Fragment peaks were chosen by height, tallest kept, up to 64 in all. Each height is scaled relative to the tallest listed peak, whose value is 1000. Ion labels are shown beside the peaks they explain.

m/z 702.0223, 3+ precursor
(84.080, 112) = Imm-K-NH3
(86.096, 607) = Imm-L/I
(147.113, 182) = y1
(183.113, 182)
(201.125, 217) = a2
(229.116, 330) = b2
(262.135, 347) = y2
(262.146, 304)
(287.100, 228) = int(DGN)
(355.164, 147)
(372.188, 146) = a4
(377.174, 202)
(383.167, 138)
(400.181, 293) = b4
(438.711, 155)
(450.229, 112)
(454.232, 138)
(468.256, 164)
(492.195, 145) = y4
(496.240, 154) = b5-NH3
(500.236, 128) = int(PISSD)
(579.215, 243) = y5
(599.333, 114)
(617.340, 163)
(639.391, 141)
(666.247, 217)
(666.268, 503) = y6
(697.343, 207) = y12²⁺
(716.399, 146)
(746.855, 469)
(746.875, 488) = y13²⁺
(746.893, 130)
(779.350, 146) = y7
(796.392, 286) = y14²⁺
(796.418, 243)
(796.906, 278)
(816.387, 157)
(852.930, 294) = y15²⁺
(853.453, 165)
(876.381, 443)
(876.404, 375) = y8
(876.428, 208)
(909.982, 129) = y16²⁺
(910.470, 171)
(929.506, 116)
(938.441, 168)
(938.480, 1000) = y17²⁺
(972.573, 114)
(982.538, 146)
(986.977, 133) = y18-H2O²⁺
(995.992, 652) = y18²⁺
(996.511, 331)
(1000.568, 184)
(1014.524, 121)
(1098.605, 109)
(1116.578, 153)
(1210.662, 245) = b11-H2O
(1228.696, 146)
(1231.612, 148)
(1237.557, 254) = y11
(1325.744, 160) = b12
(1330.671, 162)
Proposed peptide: IDGNLVVRPYTPISSDDDK [99%]
Modified residues: none
Formula: C91H146N24O33
Theoretical neutral mass: 2103.0484 Da
Mass error: -1.6 ppm
Explained intensity: 55%
Cleavages seen: 15 of 18
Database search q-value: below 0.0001
From protein: NADH-cytochrome b5 reductase 3 (CYB5R3, P00387)
Location: 85-103
Species: Homo sapiens
Observed mass: 2103.045 Da
Residues the ladder does not order: P9-T11

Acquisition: The sample comes from Homo sapiens. Deep proteome profiling of a human induced pluripotent stem cell line by single-shot LC-MS/MS on a two-meter monolithic silica C18 capillary column without prefractionation. there are no experimental groups. Conditions of this sample: strain: 414C2 induced pluripotent stem cell line; material: cells. Peptides were generated by digestion with trypsin. Instrument of acquisition: TripleTOF 5600.